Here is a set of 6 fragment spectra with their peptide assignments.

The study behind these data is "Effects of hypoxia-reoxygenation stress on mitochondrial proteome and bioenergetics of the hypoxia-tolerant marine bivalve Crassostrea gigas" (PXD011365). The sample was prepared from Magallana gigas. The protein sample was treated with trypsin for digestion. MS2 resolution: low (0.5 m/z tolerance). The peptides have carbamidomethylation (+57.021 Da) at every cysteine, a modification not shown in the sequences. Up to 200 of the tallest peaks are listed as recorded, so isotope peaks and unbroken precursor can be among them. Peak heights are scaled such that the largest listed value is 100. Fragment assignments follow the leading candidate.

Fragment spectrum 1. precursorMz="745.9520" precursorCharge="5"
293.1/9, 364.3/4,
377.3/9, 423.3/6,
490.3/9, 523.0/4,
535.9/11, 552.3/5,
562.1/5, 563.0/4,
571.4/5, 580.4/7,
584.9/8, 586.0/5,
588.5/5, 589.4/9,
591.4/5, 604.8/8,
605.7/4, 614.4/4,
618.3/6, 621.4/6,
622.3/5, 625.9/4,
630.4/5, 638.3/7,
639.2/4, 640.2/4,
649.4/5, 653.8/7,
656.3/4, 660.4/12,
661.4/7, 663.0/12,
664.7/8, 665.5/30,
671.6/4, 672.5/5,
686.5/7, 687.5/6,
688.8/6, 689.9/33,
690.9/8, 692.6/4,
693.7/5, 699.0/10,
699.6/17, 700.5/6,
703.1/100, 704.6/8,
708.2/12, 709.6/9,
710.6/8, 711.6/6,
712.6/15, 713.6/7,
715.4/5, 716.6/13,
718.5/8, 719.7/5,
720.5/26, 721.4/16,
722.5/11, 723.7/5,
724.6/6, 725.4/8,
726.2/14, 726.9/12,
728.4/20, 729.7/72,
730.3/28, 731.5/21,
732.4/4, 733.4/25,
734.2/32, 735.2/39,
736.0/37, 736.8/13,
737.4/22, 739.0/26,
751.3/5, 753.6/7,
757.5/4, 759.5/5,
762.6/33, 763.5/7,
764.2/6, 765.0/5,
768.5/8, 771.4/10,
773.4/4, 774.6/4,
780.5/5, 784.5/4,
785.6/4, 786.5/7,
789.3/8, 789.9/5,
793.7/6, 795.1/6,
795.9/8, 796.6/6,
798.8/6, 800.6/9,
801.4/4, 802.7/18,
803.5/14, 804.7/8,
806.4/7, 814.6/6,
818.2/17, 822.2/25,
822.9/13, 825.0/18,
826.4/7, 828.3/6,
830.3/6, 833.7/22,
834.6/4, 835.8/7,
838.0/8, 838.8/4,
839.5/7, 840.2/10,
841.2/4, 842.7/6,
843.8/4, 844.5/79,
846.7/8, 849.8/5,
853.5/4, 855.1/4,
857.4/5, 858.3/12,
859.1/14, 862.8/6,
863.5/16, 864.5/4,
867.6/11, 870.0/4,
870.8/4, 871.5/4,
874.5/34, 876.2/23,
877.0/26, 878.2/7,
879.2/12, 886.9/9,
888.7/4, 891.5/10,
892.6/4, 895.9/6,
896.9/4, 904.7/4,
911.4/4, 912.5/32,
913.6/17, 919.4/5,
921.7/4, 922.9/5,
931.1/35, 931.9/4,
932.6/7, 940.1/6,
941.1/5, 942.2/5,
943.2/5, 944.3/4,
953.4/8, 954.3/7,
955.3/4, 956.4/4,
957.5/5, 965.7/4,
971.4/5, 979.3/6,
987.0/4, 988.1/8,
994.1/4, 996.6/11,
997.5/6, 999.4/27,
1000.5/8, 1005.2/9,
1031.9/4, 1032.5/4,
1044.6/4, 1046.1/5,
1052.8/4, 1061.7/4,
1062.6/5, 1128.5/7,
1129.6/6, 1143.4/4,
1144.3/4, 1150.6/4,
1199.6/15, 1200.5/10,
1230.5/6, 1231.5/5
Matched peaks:
- 552.3: y4
- 699.0: y11(2+)
- 762.6: y18(3+)
- 833.7: y20(3+) +NV
- 656.3: b6
- 971.4: b9 +LSD
- 867.6: b15(2+)
- 708.2: y17(3+) or b18(3+)
- 988.1: b17(2+) or y16-H2O(2+)
First choice: ESHSSQLSDKENVYEIQFHAVKPEDM(ox)EEYLK (confidence 0.90)
Cleavages seen: 7 of 30

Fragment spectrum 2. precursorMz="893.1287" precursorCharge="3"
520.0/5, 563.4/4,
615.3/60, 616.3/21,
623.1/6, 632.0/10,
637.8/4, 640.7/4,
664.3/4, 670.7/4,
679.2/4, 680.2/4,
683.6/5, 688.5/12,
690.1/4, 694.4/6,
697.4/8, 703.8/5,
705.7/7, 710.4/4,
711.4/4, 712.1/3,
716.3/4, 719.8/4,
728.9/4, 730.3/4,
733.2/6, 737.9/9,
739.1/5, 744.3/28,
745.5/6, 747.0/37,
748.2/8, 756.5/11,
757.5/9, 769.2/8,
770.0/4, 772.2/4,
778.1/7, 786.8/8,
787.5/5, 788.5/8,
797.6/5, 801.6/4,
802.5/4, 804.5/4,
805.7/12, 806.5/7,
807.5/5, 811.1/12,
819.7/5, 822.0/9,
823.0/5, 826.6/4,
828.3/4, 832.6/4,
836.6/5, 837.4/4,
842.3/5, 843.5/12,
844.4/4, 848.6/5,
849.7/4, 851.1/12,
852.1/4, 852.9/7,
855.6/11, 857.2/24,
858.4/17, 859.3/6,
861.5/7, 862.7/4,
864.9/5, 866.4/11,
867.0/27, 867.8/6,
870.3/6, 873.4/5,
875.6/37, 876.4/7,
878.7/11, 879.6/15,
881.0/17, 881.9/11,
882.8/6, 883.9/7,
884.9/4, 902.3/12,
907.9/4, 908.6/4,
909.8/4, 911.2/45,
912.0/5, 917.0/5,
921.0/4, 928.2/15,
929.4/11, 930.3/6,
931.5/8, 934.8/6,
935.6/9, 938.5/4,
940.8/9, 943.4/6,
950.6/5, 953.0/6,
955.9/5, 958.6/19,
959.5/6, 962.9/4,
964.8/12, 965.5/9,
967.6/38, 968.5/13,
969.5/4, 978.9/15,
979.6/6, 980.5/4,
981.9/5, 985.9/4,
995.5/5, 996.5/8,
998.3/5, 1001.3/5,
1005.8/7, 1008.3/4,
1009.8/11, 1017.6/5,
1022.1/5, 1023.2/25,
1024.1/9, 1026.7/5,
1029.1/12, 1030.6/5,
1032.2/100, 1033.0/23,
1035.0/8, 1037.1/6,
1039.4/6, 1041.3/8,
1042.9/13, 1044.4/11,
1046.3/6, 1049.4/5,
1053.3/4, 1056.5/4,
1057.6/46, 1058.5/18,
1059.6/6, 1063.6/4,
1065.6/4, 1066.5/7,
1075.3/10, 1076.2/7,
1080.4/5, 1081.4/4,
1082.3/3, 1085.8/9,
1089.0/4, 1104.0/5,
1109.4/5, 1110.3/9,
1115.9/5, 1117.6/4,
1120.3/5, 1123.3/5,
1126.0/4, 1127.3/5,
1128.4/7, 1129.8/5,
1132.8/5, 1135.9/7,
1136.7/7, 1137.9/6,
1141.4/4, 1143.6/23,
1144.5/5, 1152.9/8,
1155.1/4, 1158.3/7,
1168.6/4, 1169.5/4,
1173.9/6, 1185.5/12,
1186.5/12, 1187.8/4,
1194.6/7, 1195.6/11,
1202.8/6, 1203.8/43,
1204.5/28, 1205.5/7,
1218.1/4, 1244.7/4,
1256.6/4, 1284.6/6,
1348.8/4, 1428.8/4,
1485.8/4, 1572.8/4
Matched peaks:
- 615.3: y5
- 744.3: y6 +E
- 1057.6: y9 +EAL
- 1185.5: y10 +Q
- 1284.6: y11 +V
- 943.4: b8
- 1056.5: b9 +L
- 747.0: b13(2+)
- 811.1: b14(2+) +Q
- 875.6: b15(2+) +E
- 911.2: b16(2+) +A
- 967.6: b17(2+) +L
- 1032.2: b18(2+) +E
- 1203.8: b21(2+) +PFV
- 632.0: b11-H2O(2+)
- 737.9: b13-H2O(2+)
- 866.4: b15-H2O(2+)
- 958.6: b17-H2O(2+)
- 688.5: b12-H2O(2+) or b18(3+)
- 616.3: y5 13C
- 745.5: y6 13C
- 1058.5: y9 13C
First choice: EAYHSNQILHSLVQEALEPFVPR (confidence 0.90)
Cleavages seen: 10 of 22

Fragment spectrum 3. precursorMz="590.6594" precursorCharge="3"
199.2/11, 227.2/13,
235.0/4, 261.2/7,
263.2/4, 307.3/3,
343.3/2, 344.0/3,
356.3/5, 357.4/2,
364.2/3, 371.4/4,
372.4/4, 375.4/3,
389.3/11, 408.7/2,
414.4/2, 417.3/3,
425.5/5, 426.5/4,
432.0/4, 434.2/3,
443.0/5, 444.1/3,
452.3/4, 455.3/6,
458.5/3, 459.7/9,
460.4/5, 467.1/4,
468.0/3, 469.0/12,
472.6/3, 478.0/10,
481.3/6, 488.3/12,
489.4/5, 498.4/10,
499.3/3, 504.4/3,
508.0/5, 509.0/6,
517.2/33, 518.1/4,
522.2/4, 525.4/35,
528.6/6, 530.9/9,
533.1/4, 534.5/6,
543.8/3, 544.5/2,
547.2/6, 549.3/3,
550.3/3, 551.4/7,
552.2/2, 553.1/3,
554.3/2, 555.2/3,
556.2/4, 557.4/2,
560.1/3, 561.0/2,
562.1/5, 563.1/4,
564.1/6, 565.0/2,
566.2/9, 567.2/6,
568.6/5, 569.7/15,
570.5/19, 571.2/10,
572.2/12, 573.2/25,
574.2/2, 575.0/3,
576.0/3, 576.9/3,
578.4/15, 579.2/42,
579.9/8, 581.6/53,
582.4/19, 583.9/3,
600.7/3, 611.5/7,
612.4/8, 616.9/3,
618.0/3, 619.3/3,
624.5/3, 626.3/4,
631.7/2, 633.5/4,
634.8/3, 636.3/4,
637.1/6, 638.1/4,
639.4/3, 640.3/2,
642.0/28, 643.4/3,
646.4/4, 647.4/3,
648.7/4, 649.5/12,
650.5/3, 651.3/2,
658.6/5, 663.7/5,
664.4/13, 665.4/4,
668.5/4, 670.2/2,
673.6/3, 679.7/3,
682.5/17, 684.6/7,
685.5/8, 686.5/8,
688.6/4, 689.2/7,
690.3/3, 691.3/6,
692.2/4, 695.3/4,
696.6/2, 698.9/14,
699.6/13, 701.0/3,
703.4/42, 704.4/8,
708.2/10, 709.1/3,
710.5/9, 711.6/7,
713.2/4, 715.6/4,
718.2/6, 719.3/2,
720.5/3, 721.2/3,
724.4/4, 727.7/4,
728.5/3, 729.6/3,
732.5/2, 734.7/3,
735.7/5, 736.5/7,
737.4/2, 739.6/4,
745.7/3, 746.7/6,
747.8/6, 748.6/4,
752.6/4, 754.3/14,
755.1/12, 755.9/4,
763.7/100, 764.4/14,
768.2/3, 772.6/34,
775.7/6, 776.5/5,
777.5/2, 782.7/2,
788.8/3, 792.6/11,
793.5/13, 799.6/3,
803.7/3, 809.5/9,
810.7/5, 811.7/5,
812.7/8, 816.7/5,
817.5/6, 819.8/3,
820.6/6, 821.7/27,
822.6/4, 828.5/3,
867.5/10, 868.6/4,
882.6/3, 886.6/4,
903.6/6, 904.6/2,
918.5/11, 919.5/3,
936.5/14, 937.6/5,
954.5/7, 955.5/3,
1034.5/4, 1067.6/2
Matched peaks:
- 261.2: y2 +NK
- 389.3: y3 +Q
- 488.3: y4 +V
- 703.4: y6 +NT
- 708.2: y13(2+)
- 772.6: y14(2+) +E
- 227.2: b2 +LL
- 356.3: b3 +E
- 455.3: b4 +V
- 570.5: b5 +D
- 754.3: b7 +PS
- 867.5: b8 +L
- 954.5: b9 +S
- 478.0: b9(2+)
- 1067.6: b10 +L
- 642.0: b12(2+) +NT
- 763.7: y14-H2O(2+)
- 469.0: b9-H2O(2+)
- 525.4: b10-H2O(2+)
- 682.5: b13-H2O(2+)
- 199.2: a2
- 649.5: y12-H2O(2+) or b6-H2O
- 489.4: y4 13C
- 704.4: y6 13C
- 868.6: b8 13C
- 955.5: b9 13C
First choice: LLEVDPSLSLNTVQNK (confidence 0.99)
Cleavages seen: 11 of 15

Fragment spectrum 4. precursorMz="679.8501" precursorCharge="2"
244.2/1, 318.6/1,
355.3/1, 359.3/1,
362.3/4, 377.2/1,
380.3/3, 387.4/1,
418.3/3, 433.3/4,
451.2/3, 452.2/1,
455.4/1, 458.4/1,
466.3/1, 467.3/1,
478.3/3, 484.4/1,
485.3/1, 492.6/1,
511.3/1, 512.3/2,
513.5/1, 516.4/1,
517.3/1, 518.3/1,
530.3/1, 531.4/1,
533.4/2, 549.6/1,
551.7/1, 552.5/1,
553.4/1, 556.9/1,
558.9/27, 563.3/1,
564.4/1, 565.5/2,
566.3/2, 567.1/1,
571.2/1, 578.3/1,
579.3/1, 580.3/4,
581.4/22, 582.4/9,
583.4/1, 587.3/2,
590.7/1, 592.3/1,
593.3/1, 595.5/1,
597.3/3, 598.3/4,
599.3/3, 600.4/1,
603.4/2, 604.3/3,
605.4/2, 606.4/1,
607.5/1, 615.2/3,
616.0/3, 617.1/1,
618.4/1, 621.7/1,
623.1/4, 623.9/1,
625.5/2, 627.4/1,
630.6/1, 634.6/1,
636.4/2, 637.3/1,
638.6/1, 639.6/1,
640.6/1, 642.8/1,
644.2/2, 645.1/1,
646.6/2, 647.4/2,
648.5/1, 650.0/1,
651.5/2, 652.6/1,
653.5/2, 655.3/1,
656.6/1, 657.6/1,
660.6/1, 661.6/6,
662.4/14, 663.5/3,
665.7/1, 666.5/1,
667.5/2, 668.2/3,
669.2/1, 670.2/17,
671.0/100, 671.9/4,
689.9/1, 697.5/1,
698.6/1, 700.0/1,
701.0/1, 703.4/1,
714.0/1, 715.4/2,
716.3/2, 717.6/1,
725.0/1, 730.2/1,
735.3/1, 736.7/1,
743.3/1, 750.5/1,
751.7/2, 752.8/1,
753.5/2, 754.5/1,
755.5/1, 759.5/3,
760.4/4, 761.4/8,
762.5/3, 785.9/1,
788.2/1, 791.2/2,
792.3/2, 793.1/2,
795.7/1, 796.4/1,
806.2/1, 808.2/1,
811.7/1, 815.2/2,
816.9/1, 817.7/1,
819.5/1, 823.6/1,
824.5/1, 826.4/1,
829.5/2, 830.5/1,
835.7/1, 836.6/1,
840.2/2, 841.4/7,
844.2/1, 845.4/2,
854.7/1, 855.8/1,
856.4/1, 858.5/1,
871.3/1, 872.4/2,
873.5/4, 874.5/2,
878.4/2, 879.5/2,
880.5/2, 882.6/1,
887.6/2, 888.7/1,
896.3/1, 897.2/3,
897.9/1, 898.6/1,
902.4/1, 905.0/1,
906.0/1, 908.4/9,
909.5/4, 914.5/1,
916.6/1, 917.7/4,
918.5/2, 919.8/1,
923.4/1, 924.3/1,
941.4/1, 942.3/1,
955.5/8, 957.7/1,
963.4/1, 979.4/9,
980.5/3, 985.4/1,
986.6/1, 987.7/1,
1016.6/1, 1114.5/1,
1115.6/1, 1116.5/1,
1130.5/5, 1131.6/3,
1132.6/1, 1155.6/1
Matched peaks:
- 418.3: y4
- 533.4: y5 +D
- 662.4: y6 +E
- 761.4: y7 +V
- 908.4: y8 +F
- 979.4: y9 +A
- 558.9: y10(2+) +H
- 380.3: b3 +ELH
- 451.2: b4 +A
- 598.3: b5 +F
- 362.3: b3-H2O
- 433.3: b4-H2O
- 580.3: b5-H2O
- 671.0: prec-H2O(2+)
- 452.2: b4 13C
- 663.5: y6 13C
- 762.5: y7 13C
- 909.5: y8 13C
- 980.5: y9 13C
First choice: ELHAFVEDTIGK (confidence 0.99)
Cleavages seen: 7 of 11

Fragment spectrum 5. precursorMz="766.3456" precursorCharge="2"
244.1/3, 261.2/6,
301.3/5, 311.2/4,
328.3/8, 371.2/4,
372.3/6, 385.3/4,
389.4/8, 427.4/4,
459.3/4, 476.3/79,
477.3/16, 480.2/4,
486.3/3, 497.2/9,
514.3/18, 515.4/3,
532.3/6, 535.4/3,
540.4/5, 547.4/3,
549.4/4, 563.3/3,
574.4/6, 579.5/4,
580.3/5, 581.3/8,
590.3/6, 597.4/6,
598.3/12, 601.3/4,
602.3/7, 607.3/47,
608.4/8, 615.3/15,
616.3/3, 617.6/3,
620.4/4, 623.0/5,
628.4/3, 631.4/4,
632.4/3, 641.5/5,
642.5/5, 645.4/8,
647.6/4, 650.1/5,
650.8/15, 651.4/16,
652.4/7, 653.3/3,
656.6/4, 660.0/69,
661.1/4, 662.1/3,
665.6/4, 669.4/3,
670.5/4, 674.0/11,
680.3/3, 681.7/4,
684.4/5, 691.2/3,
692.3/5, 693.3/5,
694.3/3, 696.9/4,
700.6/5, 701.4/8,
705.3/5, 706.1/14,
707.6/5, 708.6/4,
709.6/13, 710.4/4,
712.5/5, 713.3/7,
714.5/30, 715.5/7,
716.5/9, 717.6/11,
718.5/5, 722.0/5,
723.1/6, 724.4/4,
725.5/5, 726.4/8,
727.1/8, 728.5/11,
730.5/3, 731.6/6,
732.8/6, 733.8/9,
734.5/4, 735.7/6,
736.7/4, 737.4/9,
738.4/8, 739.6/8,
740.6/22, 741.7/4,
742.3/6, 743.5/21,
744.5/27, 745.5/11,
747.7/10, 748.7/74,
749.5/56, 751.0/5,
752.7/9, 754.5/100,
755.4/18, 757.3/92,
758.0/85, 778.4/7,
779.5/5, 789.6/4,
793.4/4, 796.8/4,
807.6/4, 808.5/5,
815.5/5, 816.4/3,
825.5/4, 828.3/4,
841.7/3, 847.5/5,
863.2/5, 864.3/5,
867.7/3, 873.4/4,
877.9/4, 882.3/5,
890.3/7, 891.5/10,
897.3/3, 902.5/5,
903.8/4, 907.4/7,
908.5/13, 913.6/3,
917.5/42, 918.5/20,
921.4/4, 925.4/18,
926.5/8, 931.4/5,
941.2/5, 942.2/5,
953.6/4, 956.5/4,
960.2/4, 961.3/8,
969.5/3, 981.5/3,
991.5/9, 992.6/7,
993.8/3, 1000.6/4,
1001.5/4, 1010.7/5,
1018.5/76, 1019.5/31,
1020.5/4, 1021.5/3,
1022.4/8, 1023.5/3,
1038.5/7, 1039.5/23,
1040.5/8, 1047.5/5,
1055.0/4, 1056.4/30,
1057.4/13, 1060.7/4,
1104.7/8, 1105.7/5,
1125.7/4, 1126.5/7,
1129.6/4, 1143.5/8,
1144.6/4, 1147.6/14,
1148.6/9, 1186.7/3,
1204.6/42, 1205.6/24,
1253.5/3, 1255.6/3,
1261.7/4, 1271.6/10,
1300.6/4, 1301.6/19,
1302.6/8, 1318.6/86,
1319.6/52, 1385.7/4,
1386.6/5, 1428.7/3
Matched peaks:
- 261.2: y2 +NK
- 476.3: y4 +SQ
- 917.5: y7 +FFM(ox)
- 1018.5: y8 +T
- 1147.6: y9 +E
- 1204.6: y10 +G
- 1318.6: y11 +N
- 660.0: y11(2+)
- 709.6: y12(2+) +V
- 385.3: b4
- 514.3: b5 +E
- 615.3: b6 +T
- 1056.4: b9 +FFM(ox)
- 1143.5: b10 +S
- 1271.6: b11 +Q
- 1385.7: b12 +N
- 371.2: y3-H2O
- 1001.5: y8-NH3
- 1300.6: y11-H2O
- 1301.6: y11-NH3
- 650.8: y11-H2O(2+)
- 311.2: b3-NH3
- 497.2: b5-NH3
- 598.3: b6-NH3
- 891.5: b8-H2O
- 1038.5: b9-H2O
- 1039.5: b9-NH3
- 1126.5: b10-NH3
- 1253.5: b11-H2O
- 486.3: a5
- 757.3: prec-H2O(2+)
- 477.3: y4 13C
- 515.4: b5 13C
- 616.3: b6 13C
- 918.5: y7 13C
- 1019.5: y8 13C
- 1040.5: b9-NH3 13C
- 1057.4: b9 13C
- 1144.6: b10 13C
- 1148.6: y9 13C
- 1205.6: y10 13C
- 1302.6: y11-NH3 13C
- 1319.6: y11 13C
First choice: NVNGETFFM(ox)SQNK (confidence 0.99)
Cleavages seen: 10 of 12

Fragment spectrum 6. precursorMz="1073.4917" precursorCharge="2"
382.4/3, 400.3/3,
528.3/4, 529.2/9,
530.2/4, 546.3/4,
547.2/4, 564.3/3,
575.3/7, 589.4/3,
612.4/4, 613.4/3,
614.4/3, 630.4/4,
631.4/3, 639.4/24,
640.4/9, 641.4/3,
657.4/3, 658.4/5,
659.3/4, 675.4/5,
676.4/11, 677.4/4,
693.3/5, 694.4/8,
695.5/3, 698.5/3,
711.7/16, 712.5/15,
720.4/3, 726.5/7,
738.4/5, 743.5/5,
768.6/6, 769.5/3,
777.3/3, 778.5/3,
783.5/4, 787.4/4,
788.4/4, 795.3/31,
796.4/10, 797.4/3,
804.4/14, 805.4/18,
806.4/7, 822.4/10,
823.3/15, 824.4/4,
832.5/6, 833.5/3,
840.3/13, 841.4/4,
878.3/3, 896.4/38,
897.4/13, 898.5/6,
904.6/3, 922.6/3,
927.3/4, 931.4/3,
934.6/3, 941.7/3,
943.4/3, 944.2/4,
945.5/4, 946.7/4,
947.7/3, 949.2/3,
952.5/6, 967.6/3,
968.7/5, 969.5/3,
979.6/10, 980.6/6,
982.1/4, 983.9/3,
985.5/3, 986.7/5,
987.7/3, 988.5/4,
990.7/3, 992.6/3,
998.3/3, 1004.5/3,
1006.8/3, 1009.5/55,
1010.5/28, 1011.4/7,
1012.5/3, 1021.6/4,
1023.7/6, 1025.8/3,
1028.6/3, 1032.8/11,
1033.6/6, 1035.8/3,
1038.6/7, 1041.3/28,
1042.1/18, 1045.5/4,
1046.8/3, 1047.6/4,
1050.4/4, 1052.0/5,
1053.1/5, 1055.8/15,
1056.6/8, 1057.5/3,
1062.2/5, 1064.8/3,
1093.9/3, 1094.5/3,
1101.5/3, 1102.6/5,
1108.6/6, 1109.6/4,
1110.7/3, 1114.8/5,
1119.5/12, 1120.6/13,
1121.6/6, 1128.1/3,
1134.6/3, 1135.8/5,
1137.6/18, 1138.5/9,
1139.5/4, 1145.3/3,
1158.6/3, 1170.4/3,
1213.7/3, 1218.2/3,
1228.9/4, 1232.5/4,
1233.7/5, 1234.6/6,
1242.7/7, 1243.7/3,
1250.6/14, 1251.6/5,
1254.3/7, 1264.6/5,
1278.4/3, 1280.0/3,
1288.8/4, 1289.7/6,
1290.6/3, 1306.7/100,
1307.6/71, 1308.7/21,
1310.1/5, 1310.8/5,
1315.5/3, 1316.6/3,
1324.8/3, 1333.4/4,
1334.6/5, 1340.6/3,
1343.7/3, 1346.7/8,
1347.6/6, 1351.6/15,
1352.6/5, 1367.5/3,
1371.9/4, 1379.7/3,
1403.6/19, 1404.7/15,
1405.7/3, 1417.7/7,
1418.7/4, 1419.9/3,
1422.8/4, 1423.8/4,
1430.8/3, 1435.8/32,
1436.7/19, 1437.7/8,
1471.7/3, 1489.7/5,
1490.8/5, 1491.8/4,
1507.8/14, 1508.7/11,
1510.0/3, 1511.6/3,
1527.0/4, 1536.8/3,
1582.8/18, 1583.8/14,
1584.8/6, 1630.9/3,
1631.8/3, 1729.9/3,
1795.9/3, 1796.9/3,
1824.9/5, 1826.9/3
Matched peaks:
- 639.4: y5
- 738.4: y6 +V
- 795.3: y7 +G
- 896.4: y8 +T
- 1009.5: y9 +L
- 1108.6: y10 +V
- 1306.7: y12 +PT
- 1435.8: y13 +E
- 1582.8: y14 +F
- 1729.9: y15 +F
- 979.6: y18(2+) +GGN
- 564.3: b6
- 840.3: b8 +FE
- 1038.6: b10 +PT
- 1137.6: b11 +V
- 1250.6: b12 +L
- 1351.6: b13 +T
- 1507.8: b15 +GV
- 1824.9: b18 +SDD
- 720.4: y6-H2O
- 777.3: y7-H2O
- 1289.7: y12-NH3
- 1417.7: y13-H2O
- 1826.9: y16-NH3
- 400.3: b5-NH3
- 546.3: b6-H2O
- 693.3: b7-H2O
- 694.4: b7-NH3
- 822.4: b8-H2O
- 823.3: b8-NH3
- 1119.5: b11-H2O
- 1120.6: b11-NH3
- 1233.7: b12-NH3
- 1489.7: b15-H2O
- 1490.8: b15-NH3
- 640.4: y5 13C
- 695.5: b7-NH3 13C
- 796.4: y7 13C
- 824.4: b8-NH3 13C
- 841.4: b8 13C
- 897.4: y8 13C
- 1010.5: y9 13C
- 1121.6: b11-NH3 13C
- 1138.5: b11 13C
- 1251.6: b12 13C
- 1290.6: y12-NH3 13C
- 1307.6: y12 13C
- 1352.6: b13 13C
- 1436.7: y13 13C
- 1491.8: b15-NH3 13C
- 1508.7: b15 13C
- 1583.8: y14 13C
First choice: STGGNFFEPTVLTGVSDDM(ox)R (confidence 0.99)
Cleavages seen: 12 of 19